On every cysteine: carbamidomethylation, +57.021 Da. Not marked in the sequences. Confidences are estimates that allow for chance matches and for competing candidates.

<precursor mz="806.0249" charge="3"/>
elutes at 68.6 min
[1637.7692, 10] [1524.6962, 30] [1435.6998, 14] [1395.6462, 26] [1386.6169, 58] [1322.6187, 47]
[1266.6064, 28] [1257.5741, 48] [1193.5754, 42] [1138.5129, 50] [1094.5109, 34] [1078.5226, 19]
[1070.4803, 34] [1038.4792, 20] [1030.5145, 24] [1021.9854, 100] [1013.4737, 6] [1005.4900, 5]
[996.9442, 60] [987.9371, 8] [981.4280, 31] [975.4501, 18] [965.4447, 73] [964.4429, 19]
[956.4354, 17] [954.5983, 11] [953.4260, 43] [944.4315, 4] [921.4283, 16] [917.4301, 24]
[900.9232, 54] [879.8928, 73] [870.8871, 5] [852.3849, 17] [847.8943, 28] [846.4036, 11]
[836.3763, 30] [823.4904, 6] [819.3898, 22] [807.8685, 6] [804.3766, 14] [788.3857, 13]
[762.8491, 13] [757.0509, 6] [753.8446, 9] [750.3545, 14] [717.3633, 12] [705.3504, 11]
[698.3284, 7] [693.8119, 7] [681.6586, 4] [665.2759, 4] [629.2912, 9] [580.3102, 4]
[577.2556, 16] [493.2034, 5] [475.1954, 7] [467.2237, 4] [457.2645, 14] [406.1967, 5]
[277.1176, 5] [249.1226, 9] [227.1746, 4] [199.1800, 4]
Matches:
1. EFFSFSGDIEYLEM[+15.9949]KGESER (confidence 99%)
Chemical formula: C107H154N24O38S; Precursor mass error: -2.0 ppm; Bonds covered: 14 of 19; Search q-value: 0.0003; Neutral mass: 2415.053 Da; Order not fixed by the main ion series: E1-F2, G16-R20
Assigned peaks:
[1637.7692, 10][?] [1524.6962, 30][?] [1435.6998, 14][y12-CH4SO] [1395.6462, 26][?] [1386.6169, 58][y11] [1322.6187, 47][y11-CH4SO]
[1266.6064, 28][?] [1257.5741, 48][y10] [1193.5754, 42][y10-CH4SO] [1138.5129, 50][?] [1094.5109, 34][y9] [1078.5226, 19][?]
[1070.4803, 34][y18++] [1038.4792, 20][y18-CH4SO++] [1030.5145, 24][y9-CH4SO] [1021.9854, 100][?] [1013.4737, 6][?] [1005.4900, 5][?]
[996.9442, 60][y17++] [987.9371, 8][y17-H2O++] [981.4280, 31][y8] [975.4501, 18][?] [965.4447, 73][?] [964.4429, 19][?]
[956.4354, 17][?] [954.5983, 11][?] [953.4260, 43][y16++] [944.4315, 4][?] [921.4283, 16][y16-CH4SO++] [917.4301, 24][y8-CH4SO]
[900.9232, 54][?] [879.8928, 73][y15++] [870.8871, 5][y15-H2O++] [852.3849, 17][y7] [847.8943, 28][y15-CH4SO++] [846.4036, 11][?]
[836.3763, 30][y14++] [823.4904, 6][?] [819.3898, 22][?] [807.8685, 6][y13++] [804.3766, 14][y14-CH4SO++] [788.3857, 13][y7-CH4SO]
[762.8491, 13][?] [757.0509, 6][?] [753.8446, 9][?] [750.3545, 14][y12++] [717.3633, 12][?] [705.3504, 11][y6]
[698.3284, 7][?] [693.8119, 7][y11++] [681.6586, 4][?] [665.2759, 4][?] [629.2912, 9][y10++] [580.3102, 4][?]
[577.2556, 16][y5] [493.2034, 5][b4-H2O] [475.1954, 7][?] [467.2237, 4][?] [457.2645, 14][?] [406.1967, 5][internal IEY]
[277.1176, 5][b2] [249.1226, 9][a2] [227.1746, 4][?] [199.1800, 4][?]

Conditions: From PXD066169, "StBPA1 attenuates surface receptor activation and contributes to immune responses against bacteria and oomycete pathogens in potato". Source organism: Solanum tuberosum. Conditions of this sample: material: recombinant protein (GST-StBPA) in vitro kinase reaction; treatment: MBP-StBAK1 kinase domain. Cleavage enzyme: trypsin. For these measurements the instrument was Q Exactive.